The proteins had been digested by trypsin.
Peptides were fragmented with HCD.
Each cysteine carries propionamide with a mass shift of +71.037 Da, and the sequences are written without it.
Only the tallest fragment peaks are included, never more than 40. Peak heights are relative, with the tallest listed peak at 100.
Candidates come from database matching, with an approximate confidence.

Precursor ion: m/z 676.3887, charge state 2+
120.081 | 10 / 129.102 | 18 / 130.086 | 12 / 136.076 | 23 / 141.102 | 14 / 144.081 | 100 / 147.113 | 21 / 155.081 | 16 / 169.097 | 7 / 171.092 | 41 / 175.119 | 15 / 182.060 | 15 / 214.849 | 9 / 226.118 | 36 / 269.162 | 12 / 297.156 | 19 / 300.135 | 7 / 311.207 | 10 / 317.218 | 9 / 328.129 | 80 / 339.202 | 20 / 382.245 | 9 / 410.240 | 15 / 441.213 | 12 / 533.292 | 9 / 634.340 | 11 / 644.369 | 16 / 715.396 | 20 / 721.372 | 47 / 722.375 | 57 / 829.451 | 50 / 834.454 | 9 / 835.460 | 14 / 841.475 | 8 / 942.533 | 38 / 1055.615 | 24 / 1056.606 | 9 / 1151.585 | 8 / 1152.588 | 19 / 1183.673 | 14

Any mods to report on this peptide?
No, none to report.

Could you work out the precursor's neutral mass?
The expression (m/z − 1.00728) × 2 evaluates to 1350.763 Da.

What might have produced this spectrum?
#1 APGALINAGEVLAR [99%]

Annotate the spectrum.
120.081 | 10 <unknown> / 129.102 | 18 <unknown> / 130.086 | 12 <unknown> / 136.076 | 23 <unknown> / 141.102 | 14 <a2> / 144.081 | 100 <unknown> / 147.113 | 21 <unknown> / 155.081 | 16 <unknown> / 169.097 | 7 <b2> / 171.092 | 41 <unknown> / 175.119 | 15 <y1> / 182.060 | 15 <unknown> / 214.849 | 9 <unknown> / 226.118 | 36 <b3> / 269.162 | 12 <a4> / 297.156 | 19 <b4> / 300.135 | 7 <unknown> / 311.207 | 10 <unknown> / 317.218 | 9 <unknown> / 328.129 | 80 <unknown> / 339.202 | 20 <int. PGAL> / 382.245 | 9 <a5> / 410.240 | 15 <b5> / 441.213 | 12 <unknown> / 533.292 | 9 <unknown> / 634.340 | 11 <unknown> / 644.369 | 16 <y6> / 715.396 | 20 <y7> / 721.372 | 47 <unknown> / 722.375 | 57 <unknown> / 829.451 | 50 <y8> / 834.454 | 9 <unknown> / 835.460 | 14 <unknown> / 841.475 | 8 <unknown> / 942.533 | 38 <y9> / 1055.615 | 24 <y10> / 1056.606 | 9 <unknown> / 1151.585 | 8 <unknown> / 1152.588 | 19 <unknown> / 1183.673 | 14 <y12>

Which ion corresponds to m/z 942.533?
At m/z 942.533: y9, corresponding to the last 9 residues (INAGEVLAR), charge 1+.